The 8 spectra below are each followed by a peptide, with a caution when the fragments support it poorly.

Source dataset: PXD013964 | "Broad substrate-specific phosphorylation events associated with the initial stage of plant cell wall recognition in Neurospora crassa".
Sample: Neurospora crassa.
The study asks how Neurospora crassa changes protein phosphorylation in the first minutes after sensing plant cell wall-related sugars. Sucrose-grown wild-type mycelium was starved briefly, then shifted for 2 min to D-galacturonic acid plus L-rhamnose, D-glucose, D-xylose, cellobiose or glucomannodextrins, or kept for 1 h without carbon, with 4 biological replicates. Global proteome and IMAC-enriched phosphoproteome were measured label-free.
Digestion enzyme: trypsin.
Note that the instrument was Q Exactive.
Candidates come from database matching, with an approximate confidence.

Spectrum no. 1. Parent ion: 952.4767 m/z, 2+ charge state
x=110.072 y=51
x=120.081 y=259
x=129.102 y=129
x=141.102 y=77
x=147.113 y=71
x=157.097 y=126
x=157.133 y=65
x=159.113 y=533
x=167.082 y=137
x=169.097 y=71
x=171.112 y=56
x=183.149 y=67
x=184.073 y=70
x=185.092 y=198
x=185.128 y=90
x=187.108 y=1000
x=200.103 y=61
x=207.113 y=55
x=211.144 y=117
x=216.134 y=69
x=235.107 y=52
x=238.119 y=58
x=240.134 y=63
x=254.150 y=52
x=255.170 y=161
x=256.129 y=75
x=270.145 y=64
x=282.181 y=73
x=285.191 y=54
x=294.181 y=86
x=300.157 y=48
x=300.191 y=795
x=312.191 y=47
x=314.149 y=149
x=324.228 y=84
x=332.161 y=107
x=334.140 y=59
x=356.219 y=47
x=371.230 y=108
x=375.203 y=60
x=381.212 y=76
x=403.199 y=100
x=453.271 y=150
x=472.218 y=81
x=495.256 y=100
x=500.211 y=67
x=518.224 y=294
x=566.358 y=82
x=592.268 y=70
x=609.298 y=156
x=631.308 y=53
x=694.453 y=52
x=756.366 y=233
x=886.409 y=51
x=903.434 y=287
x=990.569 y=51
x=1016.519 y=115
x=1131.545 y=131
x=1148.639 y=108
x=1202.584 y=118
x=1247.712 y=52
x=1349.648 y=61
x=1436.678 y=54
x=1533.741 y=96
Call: SVIAPSFADIFFNNSFK, 0.90
Backbone bonds with an ion: 15 of 16; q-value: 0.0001; Precursor neutral mass: 1902.939 Da
Explained peaks:
x=110.072 y=51 unknown
x=120.081 y=259 imm. F
x=129.102 y=129 y1-H2O
x=141.102 y=77 unknown
x=147.113 y=71 y1
x=157.097 y=126 internal PS-CO
x=157.133 y=65 internal IA-CO
x=159.113 y=533 a2
x=167.082 y=137 internal PS-H2O
x=169.097 y=71 b2-H2O
x=171.112 y=56 unknown
x=183.149 y=67 unknown
x=184.073 y=70 unknown
x=185.092 y=198 internal PS
x=185.128 y=90 internal IA
x=187.108 y=1000 b2
x=200.103 y=61 unknown
x=207.113 y=55 internal SF-CO
x=211.144 y=117 unknown
x=216.134 y=69 unknown
x=235.107 y=52 internal SF
x=238.119 y=58 internal APS-H2O
x=240.134 y=63 unknown
x=254.150 y=52 unknown
x=255.170 y=161 unknown
x=256.129 y=75 internal APS
x=270.145 y=64 unknown
x=282.181 y=73 b3-H2O
x=285.191 y=54 unknown
x=294.181 y=86 y2
x=300.157 y=48 internal ADI
x=300.191 y=795 b3
x=312.191 y=47 unknown
x=314.149 y=149 internal PSF-H2O
x=324.228 y=84 unknown
x=332.161 y=107 internal PSF
x=334.140 y=59 internal FAD
x=356.219 y=47 unknown
x=371.230 y=108 b4
x=375.203 y=60 unknown
x=381.212 y=76 y3
x=403.199 y=100 internal APSF
x=453.271 y=150 unknown
x=472.218 y=81 unknown
x=495.256 y=100 y4
x=500.211 y=67 unknown
x=518.224 y=294 internal PSFAD
x=566.358 y=82 unknown
x=592.268 y=70 y5-NH3
x=609.298 y=156 y5
x=631.308 y=53 internal PSFADI
x=694.453 y=52 unknown
x=756.366 y=233 y6
x=886.409 y=51 y7-NH3
x=903.434 y=287 y7
x=990.569 y=51 unknown
x=1016.519 y=115 y8
x=1131.545 y=131 y9
x=1148.639 y=108 unknown
x=1202.584 y=118 y10
x=1247.712 y=52 unknown
x=1349.648 y=61 y11
x=1436.678 y=54 y12
x=1533.741 y=96 y13

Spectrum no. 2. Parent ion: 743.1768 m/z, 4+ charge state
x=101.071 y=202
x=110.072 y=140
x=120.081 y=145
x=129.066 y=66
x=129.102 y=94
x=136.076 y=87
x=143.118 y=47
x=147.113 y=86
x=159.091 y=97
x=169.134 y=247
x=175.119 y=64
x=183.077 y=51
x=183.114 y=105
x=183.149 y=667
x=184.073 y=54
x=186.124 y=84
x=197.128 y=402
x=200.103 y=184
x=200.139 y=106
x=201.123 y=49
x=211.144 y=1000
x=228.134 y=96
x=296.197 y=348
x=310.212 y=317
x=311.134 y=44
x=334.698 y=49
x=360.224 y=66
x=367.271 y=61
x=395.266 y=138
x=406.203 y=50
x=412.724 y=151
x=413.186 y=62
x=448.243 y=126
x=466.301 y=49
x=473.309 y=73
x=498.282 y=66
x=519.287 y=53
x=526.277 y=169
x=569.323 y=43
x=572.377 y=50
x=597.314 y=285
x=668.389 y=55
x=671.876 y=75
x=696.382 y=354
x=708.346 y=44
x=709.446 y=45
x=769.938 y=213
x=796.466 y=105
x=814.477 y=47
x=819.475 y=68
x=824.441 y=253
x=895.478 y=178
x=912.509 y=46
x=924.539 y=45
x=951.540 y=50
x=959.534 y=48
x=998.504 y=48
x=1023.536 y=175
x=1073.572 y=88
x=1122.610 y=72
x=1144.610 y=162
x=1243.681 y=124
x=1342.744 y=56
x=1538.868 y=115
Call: GAFHLAVQAQVPIVPVVVANYSHVLNVK, 0.99
Backbone bonds with an ion: 20 of 27; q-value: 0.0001; Precursor neutral mass: 2968.678 Da
Explained peaks:
x=101.071 y=202 a2
x=110.072 y=140 imm. H
x=120.081 y=145 imm. F
x=129.066 y=66 b2
x=129.102 y=94 y1-H2O
x=136.076 y=87 imm. Y
x=143.118 y=47 unknown
x=147.113 y=86 y1
x=159.091 y=97 unknown
x=169.134 y=247 internal VP-CO
x=175.119 y=64 unknown
x=183.077 y=51 unknown
x=183.114 y=105 unknown
x=183.149 y=667 internal PI-CO
x=184.073 y=54 unknown
x=186.124 y=84 unknown
x=197.128 y=402 internal VP
x=200.103 y=184 internal QA
x=200.139 y=106 internal VQ-CO
x=201.123 y=49 unknown
x=211.144 y=1000 internal PI
x=228.134 y=96 internal VQ
x=296.197 y=348 internal VPV
x=310.212 y=317 internal VPI
x=311.134 y=44 unknown
x=334.698 y=49 unknown
x=360.224 y=66 y3
x=367.271 y=61 unknown
x=395.266 y=138 internal VPVV
x=406.203 y=50 unknown
x=412.724 y=151 b8²⁺
x=413.186 y=62 unknown
x=448.243 y=126 b9²⁺
x=466.301 y=49 internal PVVVA
x=473.309 y=73 y4
x=498.282 y=66 a5
x=519.287 y=53 unknown
x=526.277 y=169 b5
x=569.323 y=43 a6
x=572.377 y=50 y5
x=597.314 y=285 b6
x=668.389 y=55 a7
x=671.876 y=75 y12²⁺
x=696.382 y=354 b7
x=708.346 y=44 unknown
x=709.446 y=45 unknown
x=769.938 y=213 y14²⁺
x=796.466 y=105 y7
x=814.477 y=47 b16²⁺
x=819.475 y=68 y15²⁺
x=824.441 y=253 b8
x=895.478 y=178 b9
x=912.509 y=46 unknown
x=924.539 y=45 y17²⁺
x=951.540 y=50 unknown
x=959.534 y=48 y8
x=998.504 y=48 unknown
x=1023.536 y=175 b10
x=1073.572 y=88 y9
x=1122.610 y=72 b11
x=1144.610 y=162 y10
x=1243.681 y=124 y11
x=1342.744 y=56 y12
x=1538.868 y=115 y14

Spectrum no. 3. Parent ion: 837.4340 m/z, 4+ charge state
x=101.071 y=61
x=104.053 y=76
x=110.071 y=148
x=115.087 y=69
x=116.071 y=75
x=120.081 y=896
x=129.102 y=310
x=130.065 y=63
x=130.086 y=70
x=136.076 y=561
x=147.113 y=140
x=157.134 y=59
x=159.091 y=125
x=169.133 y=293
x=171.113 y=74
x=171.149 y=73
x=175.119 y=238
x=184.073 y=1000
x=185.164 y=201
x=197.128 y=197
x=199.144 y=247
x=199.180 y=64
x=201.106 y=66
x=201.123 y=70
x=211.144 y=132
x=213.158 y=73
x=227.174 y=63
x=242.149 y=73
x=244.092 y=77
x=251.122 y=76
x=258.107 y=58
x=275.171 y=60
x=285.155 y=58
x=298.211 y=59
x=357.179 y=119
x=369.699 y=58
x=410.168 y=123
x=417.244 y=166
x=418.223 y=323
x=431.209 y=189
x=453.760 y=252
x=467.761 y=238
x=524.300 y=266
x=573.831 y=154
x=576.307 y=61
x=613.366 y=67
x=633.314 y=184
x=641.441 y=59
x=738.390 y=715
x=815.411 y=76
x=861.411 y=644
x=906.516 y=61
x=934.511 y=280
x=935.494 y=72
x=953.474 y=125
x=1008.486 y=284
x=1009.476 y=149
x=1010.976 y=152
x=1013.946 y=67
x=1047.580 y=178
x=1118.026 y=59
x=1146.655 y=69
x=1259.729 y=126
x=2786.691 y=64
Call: AAIRDPNPVIVLENELM(ox)YGQVFPMSEAAQK, 0.90
Backbone bonds with an ion: 12 of 29; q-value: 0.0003; Precursor neutral mass: 3345.707 Da
Explained peaks:
x=101.071 y=61 imm. Q
x=104.053 y=76 imm. M
x=110.071 y=148 unknown
x=115.087 y=69 a2
x=116.071 y=75 unknown
x=120.081 y=896 imm. F
x=129.102 y=310 y1-H2O
x=130.065 y=63 unknown
x=130.086 y=70 y1-NH3
x=136.076 y=561 imm. Y
x=147.113 y=140 y1
x=157.134 y=59 unknown
x=159.091 y=125 unknown
x=169.133 y=293 internal PV-CO
x=171.113 y=74 unknown
x=171.149 y=73 unknown
x=175.119 y=238 unknown
x=184.073 y=1000 unknown
x=185.164 y=201 internal VI-CO
x=197.128 y=197 internal PV
x=199.144 y=247 unknown
x=199.180 y=64 unknown
x=201.106 y=66 unknown
x=201.123 y=70 unknown
x=211.144 y=132 unknown
x=213.158 y=73 internal VI
x=227.174 y=63 unknown
x=242.149 y=73 unknown
x=244.092 y=77 internal EN
x=251.122 y=76 unknown
x=258.107 y=58 unknown
x=275.171 y=60 y2
x=285.155 y=58 internal GQV
x=298.211 y=59 unknown
x=357.179 y=119 unknown
x=369.699 y=58 b7²⁺
x=410.168 y=123 unknown
x=417.244 y=166 y4
x=418.223 y=323 b8²⁺
x=431.209 y=189 y8²⁺
x=453.760 y=252 unknown
x=467.761 y=238 b9²⁺
x=524.300 y=266 b10²⁺
x=573.831 y=154 b11²⁺
x=576.307 y=61 unknown
x=613.366 y=67 unknown
x=633.314 y=184 y6
x=641.441 y=59 unknown
x=738.390 y=715 b7
x=815.411 y=76 unknown
x=861.411 y=644 y8
x=906.516 y=61 a9
x=934.511 y=280 b9
x=935.494 y=72 unknown
x=953.474 y=125 unknown
x=1008.486 y=284 y9
x=1009.476 y=149 unknown
x=1010.976 y=152 unknown
x=1013.946 y=67 unknown
x=1047.580 y=178 b10
x=1118.026 y=59 unknown
x=1146.655 y=69 b11
x=1259.729 y=126 b12
x=2786.691 y=64 unknown

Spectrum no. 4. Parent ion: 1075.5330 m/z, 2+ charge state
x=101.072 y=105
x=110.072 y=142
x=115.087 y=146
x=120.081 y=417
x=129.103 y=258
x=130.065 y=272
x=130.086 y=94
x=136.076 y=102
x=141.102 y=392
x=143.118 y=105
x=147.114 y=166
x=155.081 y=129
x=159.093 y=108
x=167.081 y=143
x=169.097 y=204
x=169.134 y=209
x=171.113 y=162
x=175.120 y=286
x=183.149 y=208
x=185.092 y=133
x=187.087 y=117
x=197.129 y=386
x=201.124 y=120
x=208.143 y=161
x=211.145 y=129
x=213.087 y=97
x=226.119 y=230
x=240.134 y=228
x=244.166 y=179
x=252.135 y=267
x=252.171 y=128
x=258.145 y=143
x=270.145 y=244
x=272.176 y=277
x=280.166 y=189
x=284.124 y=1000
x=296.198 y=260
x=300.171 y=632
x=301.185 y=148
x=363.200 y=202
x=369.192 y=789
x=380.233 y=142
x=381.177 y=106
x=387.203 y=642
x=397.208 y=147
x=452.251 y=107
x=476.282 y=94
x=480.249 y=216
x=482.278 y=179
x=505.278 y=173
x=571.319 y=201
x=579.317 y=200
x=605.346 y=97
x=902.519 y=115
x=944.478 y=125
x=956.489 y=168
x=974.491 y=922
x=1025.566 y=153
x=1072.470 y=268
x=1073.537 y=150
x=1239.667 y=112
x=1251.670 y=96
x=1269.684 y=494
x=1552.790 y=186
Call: LWSLPADPVVPTSGS(ph)SITSR, 0.25; or LWSLPADPVVPTSGSS(ph)ITSR, 0.25; or LWSLPADPVVPTS(ph)GSSITSR, 0.20; or LWSLPADPVVPT(ph)SGSSITSR, 0.15
Precursor neutral mass: 2149.051 Da
Explained peaks (top candidate):
x=101.072 y=105 unknown
x=110.072 y=142 unknown
x=115.087 y=146 unknown
x=120.081 y=417 unknown
x=129.103 y=258 unknown
x=130.065 y=272 unknown
x=130.086 y=94 unknown
x=136.076 y=102 unknown
x=141.102 y=392 unknown
x=143.118 y=105 unknown
x=147.114 y=166 unknown
x=155.081 y=129 unknown
x=159.093 y=108 imm. W
x=167.081 y=143 unknown
x=169.097 y=204 unknown
x=169.134 y=209 unknown
x=171.113 y=162 unknown
x=175.120 y=286 y1
x=183.149 y=208 unknown
x=185.092 y=133 unknown
x=187.087 y=117 unknown
x=197.129 y=386 unknown
x=201.124 y=120 unknown
x=208.143 y=161 unknown
x=211.145 y=129 unknown
x=213.087 y=97 unknown
x=226.119 y=230 unknown
x=240.134 y=228 unknown
x=244.166 y=179 unknown
x=252.135 y=267 unknown
x=252.171 y=128 unknown
x=258.145 y=143 unknown
x=270.145 y=244 unknown
x=272.176 y=277 a2
x=280.166 y=189 unknown
x=284.124 y=1000 internal PAD
x=296.198 y=260 internal PVV
x=300.171 y=632 b2
x=301.185 y=148 unknown
x=363.200 y=202 y3
x=369.192 y=789 b3-H2O
x=380.233 y=142 unknown
x=381.177 y=106 internal PADP
x=387.203 y=642 b3
x=397.208 y=147 internal LPAD
x=452.251 y=107 unknown
x=476.282 y=94 y4
x=480.249 y=216 internal PADPV
x=482.278 y=179 b4-H2O
x=505.278 y=173 unknown
x=571.319 y=201 unknown
x=579.317 y=200 internal PADPVV
x=605.346 y=97 unknown
x=902.519 y=115 unknown
x=944.478 y=125 unknown
x=956.489 y=168 unknown
x=974.491 y=922 y10-H3PO4
x=1025.566 y=153 unknown
x=1072.470 y=268 y10
x=1073.537 y=150 unknown
x=1239.667 y=112 unknown
x=1251.670 y=96 unknown
x=1269.684 y=494 y13-H3PO4
x=1552.790 y=186 y16-H3PO4

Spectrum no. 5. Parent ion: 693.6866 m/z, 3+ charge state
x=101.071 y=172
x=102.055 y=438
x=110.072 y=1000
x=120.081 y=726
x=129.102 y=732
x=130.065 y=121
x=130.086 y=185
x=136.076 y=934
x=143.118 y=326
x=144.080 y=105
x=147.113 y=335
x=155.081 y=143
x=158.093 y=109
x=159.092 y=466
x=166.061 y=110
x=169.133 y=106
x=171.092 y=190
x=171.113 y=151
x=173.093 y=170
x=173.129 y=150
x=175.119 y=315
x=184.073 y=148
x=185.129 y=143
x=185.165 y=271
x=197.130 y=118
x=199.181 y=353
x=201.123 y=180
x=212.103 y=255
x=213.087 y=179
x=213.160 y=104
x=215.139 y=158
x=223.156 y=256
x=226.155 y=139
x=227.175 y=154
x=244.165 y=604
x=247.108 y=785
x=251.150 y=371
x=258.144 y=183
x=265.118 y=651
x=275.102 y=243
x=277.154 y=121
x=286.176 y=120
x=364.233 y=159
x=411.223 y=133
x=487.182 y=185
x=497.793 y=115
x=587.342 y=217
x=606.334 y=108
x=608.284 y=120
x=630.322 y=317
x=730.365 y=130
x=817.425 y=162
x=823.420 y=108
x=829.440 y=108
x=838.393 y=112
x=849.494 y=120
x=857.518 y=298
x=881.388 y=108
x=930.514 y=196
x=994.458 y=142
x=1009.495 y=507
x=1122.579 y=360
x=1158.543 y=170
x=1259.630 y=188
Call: EYETALIHLGELYRDEK, 0.90
Backbone bonds with an ion: 6 of 16; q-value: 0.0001; Precursor neutral mass: 2078.038 Da
Explained peaks:
x=101.071 y=172 unknown
x=102.055 y=438 a1
x=110.072 y=1000 imm. H
x=120.081 y=726 unknown
x=129.102 y=732 y1-H2O
x=130.065 y=121 unknown
x=130.086 y=185 y1-NH3
x=136.076 y=934 imm. Y
x=143.118 y=326 unknown
x=144.080 y=105 unknown
x=147.113 y=335 y1
x=155.081 y=143 unknown
x=158.093 y=109 unknown
x=159.092 y=466 unknown
x=166.061 y=110 unknown
x=169.133 y=106 unknown
x=171.092 y=190 unknown
x=171.113 y=151 unknown
x=173.093 y=170 unknown
x=173.129 y=150 unknown
x=175.119 y=315 unknown
x=184.073 y=148 unknown
x=185.129 y=143 unknown
x=185.165 y=271 unknown
x=197.130 y=118 unknown
x=199.181 y=353 unknown
x=201.123 y=180 unknown
x=212.103 y=255 unknown
x=213.087 y=179 unknown
x=213.160 y=104 unknown
x=215.139 y=158 unknown
x=223.156 y=256 unknown
x=226.155 y=139 unknown
x=227.175 y=154 unknown
x=244.165 y=604 unknown
x=247.108 y=785 unknown
x=251.150 y=371 unknown
x=258.144 y=183 y2-H2O
x=265.118 y=651 a2
x=275.102 y=243 b2-H2O
x=277.154 y=121 unknown
x=286.176 y=120 internal TAL
x=364.233 y=159 internal LIH
x=411.223 y=133 unknown
x=487.182 y=185 unknown
x=497.793 y=115 unknown
x=587.342 y=217 unknown
x=606.334 y=108 unknown
x=608.284 y=120 unknown
x=630.322 y=317 y10²⁺
x=730.365 y=130 unknown
x=817.425 y=162 unknown
x=823.420 y=108 y6
x=829.440 y=108 y14²⁺
x=838.393 y=112 unknown
x=849.494 y=120 unknown
x=857.518 y=298 unknown
x=881.388 y=108 unknown
x=930.514 y=196 unknown
x=994.458 y=142 unknown
x=1009.495 y=507 y8
x=1122.579 y=360 y9
x=1158.543 y=170 unknown
x=1259.630 y=188 y10

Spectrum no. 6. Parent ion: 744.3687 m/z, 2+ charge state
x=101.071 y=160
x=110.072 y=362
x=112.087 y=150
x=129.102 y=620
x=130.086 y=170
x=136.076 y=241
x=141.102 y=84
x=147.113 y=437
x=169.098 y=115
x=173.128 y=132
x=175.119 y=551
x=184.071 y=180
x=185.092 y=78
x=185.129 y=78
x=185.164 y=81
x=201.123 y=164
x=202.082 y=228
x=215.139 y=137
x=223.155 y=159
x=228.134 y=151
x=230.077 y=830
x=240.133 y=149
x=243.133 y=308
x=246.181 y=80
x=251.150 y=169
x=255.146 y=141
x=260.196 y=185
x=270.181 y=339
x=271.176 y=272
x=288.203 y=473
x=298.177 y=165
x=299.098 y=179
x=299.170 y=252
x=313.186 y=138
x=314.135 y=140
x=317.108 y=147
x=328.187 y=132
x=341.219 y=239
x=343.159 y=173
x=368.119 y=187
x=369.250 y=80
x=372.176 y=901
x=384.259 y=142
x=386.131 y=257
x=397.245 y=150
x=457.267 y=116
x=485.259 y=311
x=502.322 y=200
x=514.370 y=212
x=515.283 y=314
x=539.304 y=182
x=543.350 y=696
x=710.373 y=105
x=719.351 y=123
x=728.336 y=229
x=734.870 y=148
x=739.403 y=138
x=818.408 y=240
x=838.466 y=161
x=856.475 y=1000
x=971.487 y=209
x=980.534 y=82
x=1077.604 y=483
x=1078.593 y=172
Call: NDSSLDPSEPSLVK, 0.99
Backbone bonds with an ion: 6 of 13; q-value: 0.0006; Precursor neutral mass: 1486.723 Da
Explained peaks:
x=101.071 y=160 unknown
x=110.072 y=362 unknown
x=112.087 y=150 unknown
x=129.102 y=620 y1-H2O
x=130.086 y=170 y1-NH3
x=136.076 y=241 unknown
x=141.102 y=84 unknown
x=147.113 y=437 y1
x=169.098 y=115 unknown
x=173.128 y=132 unknown
x=175.119 y=551 unknown
x=184.071 y=180 unknown
x=185.092 y=78 unknown
x=185.129 y=78 unknown
x=185.164 y=81 unknown
x=201.123 y=164 unknown
x=202.082 y=228 a2
x=215.139 y=137 unknown
x=223.155 y=159 unknown
x=228.134 y=151 unknown
x=230.077 y=830 b2
x=240.133 y=149 unknown
x=243.133 y=308 unknown
x=246.181 y=80 y2
x=251.150 y=169 unknown
x=255.146 y=141 unknown
x=260.196 y=185 unknown
x=270.181 y=339 unknown
x=271.176 y=272 unknown
x=288.203 y=473 unknown
x=298.177 y=165 internal PSL
x=299.098 y=179 b3-H2O
x=299.170 y=252 unknown
x=313.186 y=138 unknown
x=314.135 y=140 internal PSE
x=317.108 y=147 b3
x=328.187 y=132 unknown
x=341.219 y=239 unknown
x=343.159 y=173 unknown
x=368.119 y=187 unknown
x=369.250 y=80 unknown
x=372.176 y=901 unknown
x=384.259 y=142 unknown
x=386.131 y=257 b4-H2O
x=397.245 y=150 internal PSLV
x=457.267 y=116 unknown
x=485.259 y=311 unknown
x=502.322 y=200 unknown
x=514.370 y=212 unknown
x=515.283 y=314 unknown
x=539.304 y=182 unknown
x=543.350 y=696 y5
x=710.373 y=105 unknown
x=719.351 y=123 unknown
x=728.336 y=229 unknown
x=734.870 y=148 unknown
x=739.403 y=138 unknown
x=818.408 y=240 unknown
x=838.466 y=161 y8-H2O
x=856.475 y=1000 y8
x=971.487 y=209 unknown
x=980.534 y=82 unknown
x=1077.604 y=483 unknown
x=1078.593 y=172 unknown

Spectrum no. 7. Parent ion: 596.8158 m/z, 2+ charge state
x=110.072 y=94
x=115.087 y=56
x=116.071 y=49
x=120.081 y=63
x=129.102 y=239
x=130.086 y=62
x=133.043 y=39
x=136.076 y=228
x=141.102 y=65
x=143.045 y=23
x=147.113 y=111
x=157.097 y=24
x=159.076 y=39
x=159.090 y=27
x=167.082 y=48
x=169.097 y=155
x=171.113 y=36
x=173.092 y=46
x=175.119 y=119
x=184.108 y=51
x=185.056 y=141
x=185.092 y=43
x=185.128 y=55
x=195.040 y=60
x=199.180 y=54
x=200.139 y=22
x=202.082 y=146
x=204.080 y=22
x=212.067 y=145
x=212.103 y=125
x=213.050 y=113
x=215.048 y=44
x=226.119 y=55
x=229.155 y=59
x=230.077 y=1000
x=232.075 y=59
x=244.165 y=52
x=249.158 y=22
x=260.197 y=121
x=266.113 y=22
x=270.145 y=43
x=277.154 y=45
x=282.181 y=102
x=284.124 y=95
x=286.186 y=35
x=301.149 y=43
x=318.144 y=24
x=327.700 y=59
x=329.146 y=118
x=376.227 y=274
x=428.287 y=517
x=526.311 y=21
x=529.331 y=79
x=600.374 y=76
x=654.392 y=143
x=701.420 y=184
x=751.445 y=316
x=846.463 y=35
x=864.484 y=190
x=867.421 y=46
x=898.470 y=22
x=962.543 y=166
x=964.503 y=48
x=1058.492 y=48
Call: DNVYTATPALK, 0.99
Backbone bonds with an ion: 8 of 10; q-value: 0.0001; Precursor neutral mass: 1191.617 Da
Explained peaks:
x=110.072 y=94 unknown
x=115.087 y=56 unknown
x=116.071 y=49 unknown
x=120.081 y=63 unknown
x=129.102 y=239 y1-H2O
x=130.086 y=62 y1-NH3
x=133.043 y=39 unknown
x=136.076 y=228 imm. Y
x=141.102 y=65 internal PA-CO
x=143.045 y=23 unknown
x=147.113 y=111 y1
x=157.097 y=24 unknown
x=159.076 y=39 unknown
x=159.090 y=27 unknown
x=167.082 y=48 unknown
x=169.097 y=155 internal PA
x=171.113 y=36 unknown
x=173.092 y=46 internal TA
x=175.119 y=119 unknown
x=184.108 y=51 unknown
x=185.056 y=141 unknown
x=185.092 y=43 unknown
x=185.128 y=55 internal AL
x=195.040 y=60 unknown
x=199.180 y=54 unknown
x=200.139 y=22 unknown
x=202.082 y=146 a2
x=204.080 y=22 unknown
x=212.067 y=145 b2-H2O
x=212.103 y=125 unknown
x=213.050 y=113 b2-NH3
x=215.048 y=44 unknown
x=226.119 y=55 unknown
x=229.155 y=59 unknown
x=230.077 y=1000 b2
x=232.075 y=59 unknown
x=244.165 y=52 unknown
x=249.158 y=22 unknown
x=260.197 y=121 y2
x=266.113 y=22 unknown
x=270.145 y=43 internal ATP
x=277.154 y=45 unknown
x=282.181 y=102 internal PAL
x=284.124 y=95 unknown
x=286.186 y=35 unknown
x=301.149 y=43 a3
x=318.144 y=24 unknown
x=327.700 y=59 unknown
x=329.146 y=118 b3
x=376.227 y=274 unknown
x=428.287 y=517 y4
x=526.311 y=21 unknown
x=529.331 y=79 y5
x=600.374 y=76 y6
x=654.392 y=143 unknown
x=701.420 y=184 y7
x=751.445 y=316 unknown
x=846.463 y=35 unknown
x=864.484 y=190 y8
x=867.421 y=46 unknown
x=898.470 y=22 unknown
x=962.543 y=166 unknown
x=964.503 y=48 unknown
x=1058.492 y=48 unknown

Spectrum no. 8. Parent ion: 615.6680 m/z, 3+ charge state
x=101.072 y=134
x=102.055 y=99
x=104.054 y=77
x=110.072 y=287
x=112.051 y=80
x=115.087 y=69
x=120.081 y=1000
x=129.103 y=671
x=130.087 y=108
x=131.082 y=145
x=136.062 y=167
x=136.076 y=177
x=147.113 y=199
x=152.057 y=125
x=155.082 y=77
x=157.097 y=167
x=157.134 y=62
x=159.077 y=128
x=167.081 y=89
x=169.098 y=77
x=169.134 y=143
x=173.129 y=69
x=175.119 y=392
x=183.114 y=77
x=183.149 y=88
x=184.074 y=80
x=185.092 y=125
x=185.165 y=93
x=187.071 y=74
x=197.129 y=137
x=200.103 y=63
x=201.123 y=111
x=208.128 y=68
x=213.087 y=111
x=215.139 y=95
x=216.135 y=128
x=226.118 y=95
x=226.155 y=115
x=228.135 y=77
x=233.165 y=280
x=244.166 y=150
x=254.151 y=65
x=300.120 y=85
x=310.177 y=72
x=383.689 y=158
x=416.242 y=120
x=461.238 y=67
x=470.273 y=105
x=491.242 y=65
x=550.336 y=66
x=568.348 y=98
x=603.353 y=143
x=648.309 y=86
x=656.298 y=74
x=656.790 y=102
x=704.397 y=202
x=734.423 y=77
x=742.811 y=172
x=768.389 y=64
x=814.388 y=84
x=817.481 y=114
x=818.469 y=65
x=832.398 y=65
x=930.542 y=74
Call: KPASLAPS(ph)PVITGSSKPK, 0.85; or KPAS(ph)LAPSPVITGSSKPK, 0.15
Backbone bonds with an ion: 8 of 17; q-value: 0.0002; Precursor neutral mass: 1843.982 Da
Explained peaks (top candidate):
x=101.072 y=134 unknown
x=102.055 y=99 unknown
x=104.054 y=77 unknown
x=110.072 y=287 unknown
x=112.051 y=80 unknown
x=115.087 y=69 unknown
x=120.081 y=1000 unknown
x=129.103 y=671 y1-H2O
x=130.087 y=108 y1-NH3
x=131.082 y=145 unknown
x=136.062 y=167 unknown
x=136.076 y=177 unknown
x=147.113 y=199 y1
x=152.057 y=125 unknown
x=155.082 y=77 unknown
x=157.097 y=167 unknown
x=157.134 y=62 unknown
x=159.077 y=128 unknown
x=167.081 y=89 unknown
x=169.098 y=77 unknown
x=169.134 y=143 unknown
x=173.129 y=69 unknown
x=175.119 y=392 unknown
x=183.114 y=77 unknown
x=183.149 y=88 unknown
x=184.074 y=80 unknown
x=185.092 y=125 unknown
x=185.165 y=93 unknown
x=187.071 y=74 unknown
x=197.129 y=137 unknown
x=200.103 y=63 unknown
x=201.123 y=111 unknown
x=208.128 y=68 unknown
x=213.087 y=111 unknown
x=215.139 y=95 unknown
x=216.135 y=128 unknown
x=226.118 y=95 unknown
x=226.155 y=115 b2
x=228.135 y=77 unknown
x=233.165 y=280 unknown
x=244.166 y=150 y2
x=254.151 y=65 unknown
x=300.120 y=85 unknown
x=310.177 y=72 unknown
x=383.689 y=158 unknown
x=416.242 y=120 b9-H3PO4²⁺
x=461.238 y=67 unknown
x=470.273 y=105 unknown
x=491.242 y=65 unknown
x=550.336 y=66 b6-H2O
x=568.348 y=98 b6
x=603.353 y=143 y6
x=648.309 y=86 unknown
x=656.298 y=74 unknown
x=656.790 y=102 unknown
x=704.397 y=202 y7
x=734.423 y=77 b8-H3PO4
x=742.811 y=172 unknown
x=768.389 y=64 unknown
x=814.388 y=84 b8-H2O
x=817.481 y=114 y8
x=818.469 y=65 unknown
x=832.398 y=65 b8
x=930.542 y=74 b10-H3PO4